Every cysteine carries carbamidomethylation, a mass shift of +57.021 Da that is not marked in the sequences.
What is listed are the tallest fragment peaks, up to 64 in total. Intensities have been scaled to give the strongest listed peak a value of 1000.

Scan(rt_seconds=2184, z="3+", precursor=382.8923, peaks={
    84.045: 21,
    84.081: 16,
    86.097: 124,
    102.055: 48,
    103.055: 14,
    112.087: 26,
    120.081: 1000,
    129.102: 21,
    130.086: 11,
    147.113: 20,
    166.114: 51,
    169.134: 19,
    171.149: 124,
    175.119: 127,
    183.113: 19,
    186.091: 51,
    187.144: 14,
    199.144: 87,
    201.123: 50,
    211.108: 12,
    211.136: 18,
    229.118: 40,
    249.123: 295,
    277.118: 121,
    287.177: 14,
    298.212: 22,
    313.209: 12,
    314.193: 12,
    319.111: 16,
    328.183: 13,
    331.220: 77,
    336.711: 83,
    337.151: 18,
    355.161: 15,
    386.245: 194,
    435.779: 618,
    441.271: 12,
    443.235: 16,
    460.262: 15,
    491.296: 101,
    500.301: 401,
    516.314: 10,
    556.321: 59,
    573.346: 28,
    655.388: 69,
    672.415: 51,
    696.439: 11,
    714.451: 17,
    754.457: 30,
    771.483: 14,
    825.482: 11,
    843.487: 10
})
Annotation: 175.119 -> y1 +R; 331.220 -> y2 +R; 166.114 -> y2++; 460.262 -> y3 +E; 573.346 -> y4 +L; 287.177 -> y4++; 672.415 -> y5 +V; 336.711 -> y5++; 771.483 -> y6 +V; 386.245 -> y6++; 435.779 -> y7++ +V; 500.301 -> y8++ +E; 277.118 -> b2 +FE; 313.209 -> y2-H2O; 314.193 -> y2-NH3; 443.235 -> y3-NH3; 655.388 -> y5-NH3; 754.457 -> y6-NH3; 491.296 -> y8-H2O++; 249.123 -> a2; 171.149 -> VV-CO internal; 199.144 -> VV internal; 201.123 -> EV-CO internal; 211.108 -> EV-H2O internal; 229.118 -> EV internal; 298.212 -> VVV internal; 441.271 -> VVLE internal; 84.045 -> E-H2O immonium; 86.097 -> L/I immonium; 102.055 -> E immonium; 112.087 -> R-NH3 immonium; 120.081 -> F immonium
Best match: FEVVVLERR, probability 0.99
PTMs: none
Formula: C52H87N15O14
Precursor mass error: -0.5 ppm
Share of listed intensity explained: 91%
Measured neutral mass: 1145.655 Da
Order taken from the database: none

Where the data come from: Species of origin: Cupriavidus necator H16. Conditions of this sample: strain: H16 (DSM 428); genome: GCA_000009285.2; material: whole cells; setting: chemostat steady state; medium: minimal medium, ammonium limitation (fructose carbon source); dilution rate: 0.20 per hour. The enzyme used for digestion was trypsin. For these measurements the instrument was Q Exactive HF and fragmentation was done by HCD.